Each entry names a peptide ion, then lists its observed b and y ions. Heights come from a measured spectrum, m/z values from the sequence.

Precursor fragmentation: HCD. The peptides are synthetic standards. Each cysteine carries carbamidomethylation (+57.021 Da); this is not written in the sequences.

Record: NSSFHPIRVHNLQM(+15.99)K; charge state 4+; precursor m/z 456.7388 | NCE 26
147.113 6 y1
202.082 9 b2
294.148 3 y2
417.905 50 y10³⁺
422.207 12 y3
463.591 39 y11³⁺
512.614 13 y12³⁺
521.285 3 y8²⁺
535.291 3 y4
541.624 59 y13³⁺
570.635 66 y14³⁺
577.827 3 y9²⁺
626.353 100 y10²⁺
649.334 2 y5
694.883 15 y11²⁺
786.393 2 y6

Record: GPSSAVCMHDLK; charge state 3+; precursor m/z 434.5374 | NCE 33
147.113 76 y1
155.081 60 b2
242.114 13 b3
260.197 61 y2
375.224 16 y3
402.181 13 y6²⁺
451.715 17 y7²⁺
487.233 10 y8²⁺
512.283 43 y4
574.265 10 y10²⁺
643.323 31 y5
803.354 100 y6
902.422 40 y7
973.459 21 y8

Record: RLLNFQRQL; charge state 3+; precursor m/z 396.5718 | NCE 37
132.102 96 y1
260.160 2 y2
270.192 100 b2
383.277 53 b3
416.262 40 y3
464.777 10 b7²⁺
497.319 80 b4
544.320 42 y4
644.388 18 b5
691.389 12 y5
772.446 9 b6
805.432 3 y6

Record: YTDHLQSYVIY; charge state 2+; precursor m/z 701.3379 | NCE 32
182.081 100 y1
295.165 44 y2
517.204 15 b4
630.288 27 b5
845.379 36 b7
1008.442 38 b8
1107.510 51 b9

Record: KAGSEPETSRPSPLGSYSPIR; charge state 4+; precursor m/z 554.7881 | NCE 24
175.119 4 y1
193.132 10 y3²⁺
200.139 1 b2
236.648 13 y4²⁺
237.121 1 b5²⁺
285.648 3 b6²⁺
288.203 2 y2
318.179 14 y5²⁺
344.193 1 b4
350.169 7 b7²⁺
361.695 5 y6²⁺
385.256 63 y3
390.206 6 y7²⁺
400.693 3 b8²⁺
409.870 3 b12³⁺
442.221 7 b13³⁺
443.914 1 y12³⁺
444.209 1 b9²⁺
472.288 100 y4
473.235 19 b5
479.916 2 b14³⁺
495.274 2 y9²⁺
498.923 4 b15³⁺
522.259 13 b10²⁺
527.934 5 b16³⁺
570.288 4 b6
570.786 1 b11²⁺
581.972 6 y16³⁺
611.299 9 b18³⁺
614.302 99 b12²⁺
635.351 44 y5
662.828 3 b13²⁺
665.367 2 y12²⁺
699.331 5 b7
708.883 3 y13²⁺
719.370 66 b14²⁺
722.383 15 y6
747.881 72 b15²⁺
759.407 11 y14²⁺
779.405 58 y7
791.397 73 b16²⁺
823.928 1 y15²⁺
872.455 2 y16²⁺
872.929 18 b17²⁺
892.489 2 y8
916.445 2 b18²⁺